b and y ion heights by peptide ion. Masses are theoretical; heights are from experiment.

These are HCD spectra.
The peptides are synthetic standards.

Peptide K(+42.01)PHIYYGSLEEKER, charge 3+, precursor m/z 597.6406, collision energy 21
(762.38,999) = y12²⁺
(268.17,289) = b2
(690.34,178) = y5
(637.31,155) = y10²⁺
(810.90,155) = y13²⁺
(561.30,89) = y4
(808.90,89) = b13²⁺
(988.49,89) = b8
(281.15,67) = y4²⁺
(402.22,67) = y6²⁺
(175.12,44) = y1
(432.26,44) = y3
(680.33,44) = b11²⁺
(304.16,22) = y2
(445.73,22) = y7²⁺
(474.24,22) = y8²⁺
(518.31,22) = b4
(551.29,22) = b9²⁺
(693.85,22) = y11²⁺
(803.43,22) = y6
(844.44,22) = b6
(1101.57,22) = b9

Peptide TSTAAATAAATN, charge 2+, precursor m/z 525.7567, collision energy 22
(133.06,999) = y1
(234.11,719) = y2
(548.27,300) = y6
(305.15,240) = y3
(447.22,240) = y5
(503.25,200) = b6
(817.41,180) = b10
(619.30,160) = y7
(746.37,160) = b9
(918.45,160) = b11
(376.18,140) = y4
(675.33,130) = b8
(189.09,120) = b2
(432.21,100) = b5
(361.17,90) = b4
(690.34,70) = y8
(290.13,60) = b3
(604.29,60) = b7

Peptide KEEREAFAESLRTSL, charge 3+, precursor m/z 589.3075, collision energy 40
(676.40,999) = y6
(819.41,819) = y14²⁺
(805.44,809) = y7
(876.48,589) = y8
(754.89,420) = y13²⁺
(476.28,220) = y4
(589.37,210) = y5
(743.37,200) = b6
(132.10,170) = y1
(890.44,150) = b7
(1023.55,150) = y9
(690.37,130) = y12²⁺
(372.19,120) = b6²⁺
(219.13,90) = y2
(445.72,90) = b7²⁺
(1094.58,90) = y10
(672.33,80) = b5
(961.47,80) = b8
(481.24,70) = b8²⁺
(336.67,50) = b5²⁺
(543.29,50) = b4
(645.82,50) = b11²⁺
(258.14,40) = b2
(1223.63,40) = y11

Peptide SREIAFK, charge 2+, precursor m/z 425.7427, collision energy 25
(704.37,999) = b6
(557.30,807) = b5
(147.11,480) = y1
(294.18,250) = y2
(486.27,135) = b4
(365.22,58) = y3
(373.18,58) = b3
(478.30,38) = y4
(607.34,38) = y5
(244.14,19) = b2
(279.16,19) = b5²⁺

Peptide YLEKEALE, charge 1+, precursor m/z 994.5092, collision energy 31
(734.37,999) = b6
(663.33,879) = b5
(847.46,609) = b7
(277.15,549) = b2
(406.20,370) = b3
(589.32,300) = y5
(534.29,260) = b4
(718.36,150) = y6
(261.14,60) = y2

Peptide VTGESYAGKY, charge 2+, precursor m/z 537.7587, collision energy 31
(874.39,999) = y8
(201.12,619) = b2
(975.44,619) = y9
(688.33,330) = y6
(367.20,290) = y3
(438.23,250) = y4
(310.18,160) = y2
(601.30,130) = y5
(817.37,120) = y7
(488.22,100) = y9²⁺
(182.08,90) = y1
(387.19,60) = b4
(258.14,20) = b3

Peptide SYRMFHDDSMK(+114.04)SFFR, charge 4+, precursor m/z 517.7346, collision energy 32
(556.29,999) = y4
(570.23,609) = b9²⁺
(469.26,360) = y3
(526.72,320) = b8²⁺
(322.19,270) = y2
(175.12,170) = y1
(635.75,160) = b10²⁺
(685.31,130) = b5
(411.69,120) = b6²⁺
(469.20,90) = b7²⁺
(798.43,60) = y5
(822.37,60) = b6
(407.20,40) = b3
(554.58,40) = y12³⁺
(1052.43,40) = b8
(399.72,30) = y5²⁺
(937.40,30) = b7
(1139.46,30) = b9
(278.65,20) = y4²⁺
(504.88,20) = b11³⁺
(1270.50,20) = b10
(251.10,10) = b2

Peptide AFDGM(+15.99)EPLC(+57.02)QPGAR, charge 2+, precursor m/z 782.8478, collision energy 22
(898.46,999) = y8
(400.23,597) = y4
(667.24,344) = b6
(673.79,299) = y12²⁺
(1027.50,241) = y9
(1165.47,241) = b10
(528.29,195) = y5
(688.32,195) = y6
(616.28,149) = y11²⁺
(538.20,92) = b5
(877.38,92) = b8
(1037.41,92) = b9
(1346.58,69) = y12
(175.12,57) = y1
(747.33,57) = y13²⁺
(1231.56,57) = y11
(219.11,46) = b2
(1390.58,46) = b13
(303.18,34) = y3
(334.14,34) = b3
(587.77,34) = y10²⁺
(801.40,34) = y7
(1174.53,34) = y10
(391.16,23) = b4
(449.73,23) = y8²⁺
(764.29,23) = b7
(246.16,11) = y2

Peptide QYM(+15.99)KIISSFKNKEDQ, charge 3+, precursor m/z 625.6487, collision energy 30
(598.30,999) = y10²⁺
(147.08,929) = y1
(633.28,370) = y5
(761.38,320) = y6
(541.76,230) = y9²⁺
(262.10,200) = y2
(718.89,190) = y12²⁺
(792.41,170) = y13²⁺
(654.84,150) = y11²⁺
(1082.51,150) = y9
(381.19,120) = y6²⁺
(454.73,120) = y7²⁺
(292.13,100) = b2
(498.24,100) = y8²⁺
(864.93,100) = b14²⁺
(873.94,100) = y14²⁺
(908.45,90) = y7
(678.85,60) = b11²⁺
(680.34,60) = b5
(995.48,60) = y8
(519.24,50) = y4
(1195.60,50) = y10
(439.16,40) = b3

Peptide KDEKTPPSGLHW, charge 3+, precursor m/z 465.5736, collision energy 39
(342.16,999) = y2
(696.35,579) = y6
(793.40,295) = y7
(599.29,272) = y5
(205.10,238) = y1
(501.27,238) = b4
(397.20,227) = y7²⁺
(373.17,216) = b3
(348.68,148) = y6²⁺
(244.13,102) = b2
(512.26,91) = y4
(350.19,45) = b6²⁺
(455.24,45) = y3
(602.31,45) = b5
(470.74,34) = b9²⁺
(301.66,23) = b5²⁺
(894.45,23) = y8
(940.47,23) = b9
(699.37,11) = b6

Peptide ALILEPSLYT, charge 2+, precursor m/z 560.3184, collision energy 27
(120.07,999) = y1
(580.30,889) = y5
(283.13,809) = y2
(185.13,679) = b2
(298.21,609) = b3
(837.51,480) = b8
(540.34,440) = b5
(724.42,300) = b7
(1000.57,250) = b9
(411.30,220) = b4